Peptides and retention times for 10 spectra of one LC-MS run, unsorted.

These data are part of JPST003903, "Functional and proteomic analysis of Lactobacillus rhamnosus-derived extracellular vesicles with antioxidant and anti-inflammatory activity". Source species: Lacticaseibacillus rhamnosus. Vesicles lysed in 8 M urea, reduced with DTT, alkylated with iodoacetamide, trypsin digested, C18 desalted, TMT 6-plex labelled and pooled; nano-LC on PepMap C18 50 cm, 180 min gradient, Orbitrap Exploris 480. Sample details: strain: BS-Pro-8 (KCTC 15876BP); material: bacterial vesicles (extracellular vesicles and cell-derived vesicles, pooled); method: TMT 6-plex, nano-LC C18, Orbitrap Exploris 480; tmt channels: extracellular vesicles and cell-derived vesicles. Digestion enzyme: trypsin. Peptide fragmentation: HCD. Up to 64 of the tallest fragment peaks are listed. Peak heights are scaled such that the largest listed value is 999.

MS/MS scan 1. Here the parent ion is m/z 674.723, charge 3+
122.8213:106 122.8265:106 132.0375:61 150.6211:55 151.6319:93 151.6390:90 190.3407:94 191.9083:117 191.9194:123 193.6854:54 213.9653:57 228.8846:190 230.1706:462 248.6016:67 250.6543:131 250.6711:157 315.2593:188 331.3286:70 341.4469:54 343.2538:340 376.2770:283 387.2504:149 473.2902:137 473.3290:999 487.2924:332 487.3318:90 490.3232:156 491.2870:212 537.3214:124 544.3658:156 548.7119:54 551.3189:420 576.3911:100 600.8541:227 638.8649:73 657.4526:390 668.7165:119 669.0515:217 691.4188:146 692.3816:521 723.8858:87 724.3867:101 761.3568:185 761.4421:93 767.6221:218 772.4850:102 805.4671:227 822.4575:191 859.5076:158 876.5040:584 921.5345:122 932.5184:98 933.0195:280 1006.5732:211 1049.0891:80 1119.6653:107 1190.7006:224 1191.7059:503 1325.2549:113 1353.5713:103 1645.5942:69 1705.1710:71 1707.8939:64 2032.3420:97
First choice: [+229.1629]-K[+229.1629]GEAEQVMDSLK[+229.1629]
Match probability: 0.99
Ions assigned:
122.8213 106 none
122.8265 106 none
132.0375 61 none
150.6211 55 none
151.6319 93 none
151.6390 90 none
190.3407 94 none
191.9083 117 none
191.9194 123 none
193.6854 54 none
213.9653 57 none
228.8846 190 none
230.1706 462 tag ion
248.6016 67 none
250.6543 131 none
250.6711 157 none
315.2593 188 none
331.3286 70 none
341.4469 54 none
343.2538 340 none
376.2770 283 y1
387.2504 149 b3^2
473.2902 137 none
473.3290 999 none
487.2924 332 b5^2
487.3318 90 none
490.3232 156 none
491.2870 212 none
537.3214 124 none
544.3658 156 none
548.7119 54 none
551.3189 420 b6^2
576.3911 100 y3
600.8541 227 b7^2
638.8649 73 none
657.4526 390 none
668.7165 119 parent-H2O^3
669.0515 217 parent-NH3^3
691.4188 146 y4
692.3816 521 none
723.8858 87 b9^2
724.3867 101 b9^2 M+1
761.3568 185 none
761.4421 93 none
767.6221 218 none
772.4850 102 none
805.4671 227 none
822.4575 191 y5
859.5076 158 none
876.5040 584 none
921.5345 122 y6
932.5184 98 none
933.0195 280 none
1006.5732 211 none
1049.0891 80 none
1119.6653 107 none
1190.7006 224 none
1191.7059 503 none
1325.2549 113 none
1353.5713 103 none
1645.5942 69 none
1705.1710 71 none
1707.8939 64 none
2032.3420 97 none
Another precursor seems to contribute: [+229.1629]-LFSDLAPK[+229.1629] (2+), giving y2 473.3290, b2 490.3232, y3 544.3658, y4 657.4526, b4 692.3816, b5 805.4671, y6 859.5076, b6 876.5040, y7 1006.5732
tR = 121.0 min

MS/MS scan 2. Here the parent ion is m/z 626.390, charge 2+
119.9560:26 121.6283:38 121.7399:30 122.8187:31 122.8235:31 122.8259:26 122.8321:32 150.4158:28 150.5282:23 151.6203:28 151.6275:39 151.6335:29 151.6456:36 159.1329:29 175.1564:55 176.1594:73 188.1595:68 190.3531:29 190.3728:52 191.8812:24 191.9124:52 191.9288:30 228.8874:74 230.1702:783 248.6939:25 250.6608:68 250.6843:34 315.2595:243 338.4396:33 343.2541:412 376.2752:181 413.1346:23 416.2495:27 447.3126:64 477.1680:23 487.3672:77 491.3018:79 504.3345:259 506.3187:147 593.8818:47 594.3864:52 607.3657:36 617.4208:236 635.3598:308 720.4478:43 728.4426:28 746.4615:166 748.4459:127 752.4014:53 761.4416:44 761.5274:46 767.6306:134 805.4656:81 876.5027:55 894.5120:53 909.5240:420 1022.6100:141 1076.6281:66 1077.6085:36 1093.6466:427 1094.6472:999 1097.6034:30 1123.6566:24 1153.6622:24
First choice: [+229.1629]-IYELGAK[+229.1629]
Match probability: 0.99
Ions assigned:
119.9560 26 none
121.6283 38 none
121.7399 30 none
122.8187 31 none
122.8235 31 none
122.8259 26 none
122.8321 32 none
150.4158 28 none
150.5282 23 none
151.6203 28 none
151.6275 39 none
151.6335 29 none
151.6456 36 none
159.1329 29 none
175.1564 55 none
176.1594 73 none
188.1595 68 none
190.3531 29 none
190.3728 52 none
191.8812 24 none
191.9124 52 none
191.9288 30 none
228.8874 74 none
230.1702 783 tag ion
248.6939 25 none
250.6608 68 none
250.6843 34 none
315.2595 243 a1
338.4396 33 none
343.2541 412 b1
376.2752 181 y1
413.1346 23 none
416.2495 27 none
447.3126 64 y2
477.1680 23 none
487.3672 77 none
491.3018 79 none
504.3345 259 y3
506.3187 147 b2
593.8818 47 none
594.3864 52 none
607.3657 36 a3
617.4208 236 y4
635.3598 308 b3
720.4478 43 a4
728.4426 28 none
746.4615 166 y5
748.4459 127 b4
752.4014 53 none
761.4416 44 none
761.5274 46 none
767.6306 134 none
805.4656 81 b5
876.5027 55 b6
894.5120 53 none
909.5240 420 y6
1022.6100 141 none
1076.6281 66 none
1077.6085 36 none
1093.6466 427 none
1094.6472 999 none
1097.6034 30 none
1123.6566 24 none
1153.6622 24 none
tR = 94.8 min

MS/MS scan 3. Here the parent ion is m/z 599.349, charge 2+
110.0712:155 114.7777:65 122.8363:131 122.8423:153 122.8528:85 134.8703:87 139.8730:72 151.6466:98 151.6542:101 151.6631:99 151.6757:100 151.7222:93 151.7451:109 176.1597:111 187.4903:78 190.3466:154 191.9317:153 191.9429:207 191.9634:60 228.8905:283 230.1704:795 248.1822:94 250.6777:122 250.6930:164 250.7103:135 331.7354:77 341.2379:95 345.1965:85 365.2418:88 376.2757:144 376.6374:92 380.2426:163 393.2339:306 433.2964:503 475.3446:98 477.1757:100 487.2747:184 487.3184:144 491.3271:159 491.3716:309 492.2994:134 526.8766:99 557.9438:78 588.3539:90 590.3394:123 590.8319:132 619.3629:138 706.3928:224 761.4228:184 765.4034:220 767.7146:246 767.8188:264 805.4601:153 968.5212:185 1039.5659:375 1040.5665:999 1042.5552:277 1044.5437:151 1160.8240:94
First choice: [+229.1629]-YVSADGK[+229.1629]
Match probability: 0.99
Ions assigned:
110.0712 155 none
114.7777 65 none
122.8363 131 none
122.8423 153 none
122.8528 85 none
134.8703 87 none
139.8730 72 none
151.6466 98 none
151.6542 101 none
151.6631 99 none
151.6757 100 none
151.7222 93 none
151.7451 109 none
176.1597 111 none
187.4903 78 none
190.3466 154 none
191.9317 153 none
191.9429 207 none
191.9634 60 none
228.8905 283 none
230.1704 795 tag ion
248.1822 94 none
250.6777 122 none
250.6930 164 none
250.7103 135 none
331.7354 77 none
341.2379 95 none
345.1965 85 none
365.2418 88 a1
376.2757 144 y1
376.6374 92 none
380.2426 163 none
393.2339 306 b1
433.2964 503 y2
475.3446 98 none
477.1757 100 none
487.2747 184 none
487.3184 144 none
491.3271 159 none
491.3716 309 none
492.2994 134 b2
526.8766 99 none
557.9438 78 none
588.3539 90 none
590.3394 123 parent-H2O^2
590.8319 132 parent-NH3^2
619.3629 138 y4
706.3928 224 y5
761.4228 184 none
765.4034 220 b5
767.7146 246 none
767.8188 264 none
805.4601 153 y6
968.5212 185 none
1039.5659 375 none
1040.5665 999 none
1042.5552 277 none
1044.5437 151 none
1160.8240 94 none
tR = 49.9 min

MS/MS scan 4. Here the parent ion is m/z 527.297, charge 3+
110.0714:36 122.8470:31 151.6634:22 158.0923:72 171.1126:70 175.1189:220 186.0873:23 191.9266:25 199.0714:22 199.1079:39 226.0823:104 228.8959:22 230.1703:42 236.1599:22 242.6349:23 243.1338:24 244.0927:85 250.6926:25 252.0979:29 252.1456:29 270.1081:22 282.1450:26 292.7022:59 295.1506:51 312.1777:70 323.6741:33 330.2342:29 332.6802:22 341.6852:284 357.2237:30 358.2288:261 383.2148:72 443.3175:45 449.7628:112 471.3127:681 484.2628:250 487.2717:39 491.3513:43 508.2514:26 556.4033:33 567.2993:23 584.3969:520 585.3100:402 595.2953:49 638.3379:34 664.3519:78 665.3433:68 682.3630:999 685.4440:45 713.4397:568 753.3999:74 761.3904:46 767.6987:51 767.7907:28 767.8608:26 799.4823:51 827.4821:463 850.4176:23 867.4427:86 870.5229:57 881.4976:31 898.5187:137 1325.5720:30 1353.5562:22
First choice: [+229.1629]-QLLENAPTTAHR
Match probability: 0.99
Ions assigned:
110.0714 36 imm H
122.8470 31 none
151.6634 22 none
158.0923 72 y1-NH3
171.1126 70 int PT-CO
175.1189 220 y1
186.0873 23 int NA
191.9266 25 none
199.0714 22 none
199.1079 39 int PT
226.0823 104 int EN-H2O
228.8959 22 none
230.1703 42 tag ion
236.1599 22 none
242.6349 23 y4^2
243.1338 24 int LE
244.0927 85 int EN
250.6926 25 none
252.0979 29 none
252.1456 29 none
270.1081 22 none
282.1450 26 none
292.7022 59 none
295.1506 51 y2-NH3
312.1777 70 y2
323.6741 33 none
330.2342 29 a1
332.6802 22 y6-H2O^2
341.6852 284 y6^2
357.2237 30 none
358.2288 261 b1
383.2148 72 y3
443.3175 45 a2
449.7628 112 none
471.3127 681 b2
484.2628 250 y4
487.2717 39 none
491.3513 43 none
508.2514 26 int PTTAH
556.4033 33 a3
567.2993 23 y5-H2O
584.3969 520 b3
585.3100 402 y5
595.2953 49 none
638.3379 34 none
664.3519 78 y6-H2O
665.3433 68 none
682.3630 999 y6
685.4440 45 a4
713.4397 568 b4
753.3999 74 y7
761.3904 46 none
767.6987 51 none
767.7907 28 none
767.8608 26 none
799.4823 51 a5
827.4821 463 b5
850.4176 23 y8-NH3
867.4427 86 y8
870.5229 57 a6
881.4976 31 b6-NH3
898.5187 137 b6
1325.5720 30 none
1353.5562 22 none
tR = 51.1 min

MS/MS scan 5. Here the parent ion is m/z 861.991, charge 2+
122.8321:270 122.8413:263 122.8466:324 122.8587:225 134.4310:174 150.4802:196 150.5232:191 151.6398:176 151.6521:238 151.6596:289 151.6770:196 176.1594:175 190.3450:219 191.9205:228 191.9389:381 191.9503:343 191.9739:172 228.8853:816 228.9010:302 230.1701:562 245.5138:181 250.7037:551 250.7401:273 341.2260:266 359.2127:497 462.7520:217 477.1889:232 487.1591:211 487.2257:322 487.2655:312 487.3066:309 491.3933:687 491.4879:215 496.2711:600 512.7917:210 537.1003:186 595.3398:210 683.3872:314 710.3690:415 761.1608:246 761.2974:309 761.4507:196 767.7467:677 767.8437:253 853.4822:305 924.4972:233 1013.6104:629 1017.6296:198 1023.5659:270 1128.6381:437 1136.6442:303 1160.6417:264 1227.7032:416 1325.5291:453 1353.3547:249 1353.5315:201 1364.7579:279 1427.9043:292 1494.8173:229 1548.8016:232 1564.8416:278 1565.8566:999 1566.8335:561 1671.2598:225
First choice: [+229.1629]-EHVDTLVIIANNR
Match probability: 0.99
Ions assigned:
122.8321 270 none
122.8413 263 none
122.8466 324 none
122.8587 225 none
134.4310 174 none
150.4802 196 none
150.5232 191 none
151.6398 176 none
151.6521 238 none
151.6596 289 none
151.6770 196 none
176.1594 175 none
190.3450 219 none
191.9205 228 none
191.9389 381 none
191.9503 343 none
191.9739 172 none
228.8853 816 none
228.9010 302 none
230.1701 562 tag ion
245.5138 181 none
250.7037 551 none
250.7401 273 none
341.2260 266 none
359.2127 497 b1
462.7520 217 b6^2
477.1889 232 none
487.1591 211 none
487.2257 322 none
487.2655 312 none
487.3066 309 none
491.3933 687 none
491.4879 215 none
496.2711 600 b2
512.7917 210 none
537.1003 186 none
595.3398 210 b3
683.3872 314 y6-NH3
710.3690 415 b4
761.1608 246 none
761.2974 309 none
761.4507 196 none
767.7467 677 none
767.8437 253 none
853.4822 305 parent-NH3^2
924.4972 233 b6
1013.6104 629 y9
1017.6296 198 none
1023.5659 270 b7
1128.6381 437 y10
1136.6442 303 b8
1160.6417 264 none
1227.7032 416 y11
1325.5291 453 none
1353.3547 249 none
1353.5315 201 none
1364.7579 279 y12
1427.9043 292 none
1494.8173 229 none
1548.8016 232 none
1564.8416 278 none
1565.8566 999 none
1566.8335 561 none
1671.2598 225 none
tR = 84.6 min

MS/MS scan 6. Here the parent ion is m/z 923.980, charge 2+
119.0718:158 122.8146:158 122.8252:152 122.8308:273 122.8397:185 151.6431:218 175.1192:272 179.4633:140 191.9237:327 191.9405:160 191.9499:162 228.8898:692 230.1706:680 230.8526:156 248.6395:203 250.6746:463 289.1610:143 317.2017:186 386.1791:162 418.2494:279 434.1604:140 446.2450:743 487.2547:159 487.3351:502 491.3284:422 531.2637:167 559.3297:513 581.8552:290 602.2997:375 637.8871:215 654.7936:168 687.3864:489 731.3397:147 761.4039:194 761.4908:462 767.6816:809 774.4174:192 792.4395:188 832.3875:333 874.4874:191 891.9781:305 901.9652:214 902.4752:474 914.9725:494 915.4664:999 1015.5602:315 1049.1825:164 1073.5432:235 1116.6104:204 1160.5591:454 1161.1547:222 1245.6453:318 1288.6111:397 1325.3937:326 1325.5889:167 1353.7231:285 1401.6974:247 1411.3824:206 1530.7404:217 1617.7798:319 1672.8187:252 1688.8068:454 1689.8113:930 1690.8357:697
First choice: [+229.1629]-SEIQSQLTEAQNNR
Match probability: 0.99
Ions assigned:
119.0718 158 none
122.8146 158 none
122.8252 152 none
122.8308 273 none
122.8397 185 none
151.6431 218 none
175.1192 272 y1
179.4633 140 none
191.9237 327 none
191.9405 160 none
191.9499 162 none
228.8898 692 none
230.1706 680 tag ion
230.8526 156 none
248.6395 203 none
250.6746 463 none
289.1610 143 y2
317.2017 186 b1
386.1791 162 y3-NH3
418.2494 279 a2
434.1604 140 none
446.2450 743 b2
487.2547 159 none
487.3351 502 none
491.3284 422 none
531.2637 167 y4
559.3297 513 b3
581.8552 290 none
602.2997 375 y5
637.8871 215 none
654.7936 168 none
687.3864 489 b4
731.3397 147 y6
761.4039 194 none
761.4908 462 none
767.6816 809 none
774.4174 192 b5
792.4395 188 none
832.3875 333 y7
874.4874 191 none
891.9781 305 none
901.9652 214 none
902.4752 474 b6
914.9725 494 parent-H2O^2
915.4664 999 parent-NH3^2
1015.5602 315 b7
1049.1825 164 none
1073.5432 235 y9
1116.6104 204 b8
1160.5591 454 y10
1161.1547 222 none
1245.6453 318 b9
1288.6111 397 y11
1325.3937 326 none
1325.5889 167 none
1353.7231 285 none
1401.6974 247 y12
1411.3824 206 none
1530.7404 217 y13
1617.7798 319 none
1672.8187 252 b13
1688.8068 454 none
1689.8113 930 none
1690.8357 697 none
tR = 64.1 min

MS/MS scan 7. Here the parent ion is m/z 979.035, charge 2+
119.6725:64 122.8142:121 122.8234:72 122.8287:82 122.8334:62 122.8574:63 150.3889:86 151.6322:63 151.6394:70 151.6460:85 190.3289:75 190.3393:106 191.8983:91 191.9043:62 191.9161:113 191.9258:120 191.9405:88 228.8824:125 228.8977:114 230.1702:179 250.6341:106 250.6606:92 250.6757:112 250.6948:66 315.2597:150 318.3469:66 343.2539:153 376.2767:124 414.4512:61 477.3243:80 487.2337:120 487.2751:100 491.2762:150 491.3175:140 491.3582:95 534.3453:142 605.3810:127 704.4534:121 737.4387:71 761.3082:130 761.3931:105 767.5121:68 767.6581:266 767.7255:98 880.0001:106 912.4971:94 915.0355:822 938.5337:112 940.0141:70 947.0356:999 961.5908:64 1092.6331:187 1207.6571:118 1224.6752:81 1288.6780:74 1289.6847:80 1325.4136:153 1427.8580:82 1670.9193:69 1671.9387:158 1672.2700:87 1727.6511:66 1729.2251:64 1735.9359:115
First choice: [+229.1629]-LM[+15.9949]M[+15.9949]LDMGSLVAGTK[+229.1629]
Match probability: 0.98
Ions assigned:
119.6725 64 none
122.8142 121 none
122.8234 72 none
122.8287 82 none
122.8334 62 none
122.8574 63 none
150.3889 86 none
151.6322 63 none
151.6394 70 none
151.6460 85 none
190.3289 75 none
190.3393 106 none
191.8983 91 none
191.9043 62 none
191.9161 113 none
191.9258 120 none
191.9405 88 none
228.8824 125 none
228.8977 114 none
230.1702 179 tag ion
250.6341 106 none
250.6606 92 none
250.6757 112 none
250.6948 66 none
315.2597 150 a1
318.3469 66 none
343.2539 153 b1
376.2767 124 y1
414.4512 61 none
477.3243 80 y2
487.2337 120 none
487.2751 100 none
491.2762 150 none
491.3175 140 none
491.3582 95 none
534.3453 142 y3
605.3810 127 y4
704.4534 121 y5
737.4387 71 none
761.3082 130 none
761.3931 105 none
767.5121 68 none
767.6581 266 none
767.7255 98 none
880.0001 106 none
912.4971 94 none
915.0355 822 none
938.5337 112 none
940.0141 70 none
947.0356 999 parent-CH4SO^2
961.5908 64 y8
1092.6331 187 y9
1207.6571 118 y10
1224.6752 81 none
1288.6780 74 b10-CH4SO
1289.6847 80 b10-CH4SO M+1
1325.4136 153 none
1427.8580 82 none
1670.9193 69 none
1671.9387 158 none
1672.2700 87 none
1727.6511 66 none
1729.2251 64 none
1735.9359 115 none
tR = 132.2 min

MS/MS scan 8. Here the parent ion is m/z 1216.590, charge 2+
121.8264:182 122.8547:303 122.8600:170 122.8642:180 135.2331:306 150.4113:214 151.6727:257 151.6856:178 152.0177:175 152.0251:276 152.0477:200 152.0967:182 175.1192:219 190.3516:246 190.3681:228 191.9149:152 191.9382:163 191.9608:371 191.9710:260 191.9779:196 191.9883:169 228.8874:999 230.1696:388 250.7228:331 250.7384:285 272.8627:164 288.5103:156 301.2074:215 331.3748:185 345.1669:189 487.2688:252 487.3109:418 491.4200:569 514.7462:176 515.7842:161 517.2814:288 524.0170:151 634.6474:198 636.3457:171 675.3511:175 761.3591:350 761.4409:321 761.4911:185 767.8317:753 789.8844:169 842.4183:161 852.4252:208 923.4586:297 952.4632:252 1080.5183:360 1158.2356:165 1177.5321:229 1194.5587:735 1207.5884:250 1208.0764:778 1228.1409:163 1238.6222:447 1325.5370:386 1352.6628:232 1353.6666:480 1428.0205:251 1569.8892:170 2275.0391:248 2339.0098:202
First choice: [+229.1629]-ASEGTNYQNPFAASEVQYAR
Match probability: 0.99
Ions assigned:
121.8264 182 none
122.8547 303 none
122.8600 170 none
122.8642 180 none
135.2331 306 none
150.4113 214 none
151.6727 257 none
151.6856 178 none
152.0177 175 none
152.0251 276 none
152.0477 200 none
152.0967 182 none
175.1192 219 y1
190.3516 246 none
190.3681 228 none
191.9149 152 none
191.9382 163 none
191.9608 371 none
191.9710 260 none
191.9779 196 none
191.9883 169 none
228.8874 999 none
230.1696 388 tag ion
250.7228 331 none
250.7384 285 none
272.8627 164 none
288.5103 156 none
301.2074 215 b1
331.3748 185 none
345.1669 189 none
487.2688 252 none
487.3109 418 none
491.4200 569 none
514.7462 176 none
515.7842 161 none
517.2814 288 b3
524.0170 151 none
634.6474 198 none
636.3457 171 y5
675.3511 175 b5
761.3591 350 none
761.4409 321 none
761.4911 185 none
767.8317 753 none
789.8844 169 none
842.4183 161 none
852.4252 208 y7
923.4586 297 y8
952.4632 252 b7
1080.5183 360 b8
1158.2356 165 none
1177.5321 229 b9-NH3
1194.5587 735 b9
1207.5884 250 parent-H2O^2
1208.0764 778 parent-NH3^2
1228.1409 163 none
1238.6222 447 y11
1325.5370 386 none
1352.6628 232 y12
1353.6666 480 none
1428.0205 251 none
1569.8892 170 none
2275.0391 248 none
2339.0098 202 none
tR = 99.4 min

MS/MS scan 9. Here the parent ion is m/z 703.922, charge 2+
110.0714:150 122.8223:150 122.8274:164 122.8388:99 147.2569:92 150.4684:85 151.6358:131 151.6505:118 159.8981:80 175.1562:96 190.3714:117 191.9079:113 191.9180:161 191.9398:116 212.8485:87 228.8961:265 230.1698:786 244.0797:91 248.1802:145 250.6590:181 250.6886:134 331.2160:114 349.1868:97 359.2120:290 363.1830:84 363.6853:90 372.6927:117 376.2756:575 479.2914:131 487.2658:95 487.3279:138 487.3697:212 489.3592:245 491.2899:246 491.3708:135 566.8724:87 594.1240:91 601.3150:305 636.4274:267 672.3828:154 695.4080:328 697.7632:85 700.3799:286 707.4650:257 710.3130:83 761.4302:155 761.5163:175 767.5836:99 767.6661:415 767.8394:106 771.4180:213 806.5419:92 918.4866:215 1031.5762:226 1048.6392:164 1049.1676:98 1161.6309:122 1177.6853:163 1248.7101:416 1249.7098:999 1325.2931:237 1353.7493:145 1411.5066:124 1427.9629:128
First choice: [+229.1629]-EQNVAFLK[+229.1629]
Match probability: 0.99
Ions assigned:
110.0714 150 none
122.8223 150 none
122.8274 164 none
122.8388 99 none
147.2569 92 none
150.4684 85 none
151.6358 131 none
151.6505 118 none
159.8981 80 none
175.1562 96 none
190.3714 117 none
191.9079 113 none
191.9180 161 none
191.9398 116 none
212.8485 87 none
228.8961 265 none
230.1698 786 tag ion
244.0797 91 none
248.1802 145 none
250.6590 181 none
250.6886 134 none
331.2160 114 a1
349.1868 97 none
359.2120 290 b1
363.1830 84 none
363.6853 90 none
372.6927 117 none
376.2756 575 y1
479.2914 131 none
487.2658 95 b2
487.3279 138 none
487.3697 212 none
489.3592 245 y2
491.2899 246 none
491.3708 135 none
566.8724 87 none
594.1240 91 none
601.3150 305 b3
636.4274 267 y3
672.3828 154 a4
695.4080 328 parent-NH3^2
697.7632 85 none
700.3799 286 b4
707.4650 257 y4
710.3130 83 none
761.4302 155 none
761.5163 175 none
767.5836 99 none
767.6661 415 none
767.8394 106 none
771.4180 213 b5
806.5419 92 none
918.4866 215 b6
1031.5762 226 b7
1048.6392 164 y7
1049.1676 98 none
1161.6309 122 none
1177.6853 163 none
1248.7101 416 none
1249.7098 999 none
1325.2931 237 none
1353.7493 145 none
1411.5066 124 none
1427.9629 128 none
tR = 91.2 min

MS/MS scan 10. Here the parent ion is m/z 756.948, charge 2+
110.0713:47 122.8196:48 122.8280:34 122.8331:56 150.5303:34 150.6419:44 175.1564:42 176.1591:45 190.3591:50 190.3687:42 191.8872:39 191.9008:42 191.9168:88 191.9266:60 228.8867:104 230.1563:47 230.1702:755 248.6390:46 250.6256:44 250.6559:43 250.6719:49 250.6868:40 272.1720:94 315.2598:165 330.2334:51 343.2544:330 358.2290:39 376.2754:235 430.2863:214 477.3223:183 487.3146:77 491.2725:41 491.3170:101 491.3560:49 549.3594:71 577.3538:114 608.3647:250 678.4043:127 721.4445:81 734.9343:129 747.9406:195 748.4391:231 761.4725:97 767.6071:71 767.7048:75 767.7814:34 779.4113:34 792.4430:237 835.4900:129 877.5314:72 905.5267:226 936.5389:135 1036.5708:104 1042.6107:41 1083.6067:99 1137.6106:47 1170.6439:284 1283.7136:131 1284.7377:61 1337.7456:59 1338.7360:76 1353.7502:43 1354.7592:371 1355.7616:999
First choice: [+229.1629]-LSFTNIMTK[+229.1629]
Match probability: 0.99
Ions assigned:
110.0713 47 none
122.8196 48 none
122.8280 34 none
122.8331 56 none
150.5303 34 none
150.6419 44 none
175.1564 42 none
176.1591 45 none
190.3591 50 none
190.3687 42 none
191.8872 39 none
191.9008 42 none
191.9168 88 none
191.9266 60 none
228.8867 104 none
230.1563 47 none
230.1702 755 tag ion
248.6390 46 none
250.6256 44 none
250.6559 43 none
250.6719 49 none
250.6868 40 none
272.1720 94 none
315.2598 165 a1
330.2334 51 none
343.2544 330 b1
358.2290 39 none
376.2754 235 y1
430.2863 214 b2
477.3223 183 y2
487.3146 77 none
491.2725 41 none
491.3170 101 none
491.3560 49 none
549.3594 71 a3
577.3538 114 b3
608.3647 250 y3
678.4043 127 b4
721.4445 81 y4
734.9343 129 none
747.9406 195 parent-H2O^2
748.4391 231 parent-NH3^2
761.4725 97 none
767.6071 71 none
767.7048 75 none
767.7814 34 none
779.4113 34 none
792.4430 237 b5
835.4900 129 y5
877.5314 72 a6
905.5267 226 b6
936.5389 135 y6
1036.5708 104 b7
1042.6107 41 none
1083.6067 99 y7
1137.6106 47 b8
1170.6439 284 y8
1283.7136 131 none
1284.7377 61 none
1337.7456 59 none
1338.7360 76 none
1353.7502 43 none
1354.7592 371 none
1355.7616 999 none
tR = 128.7 min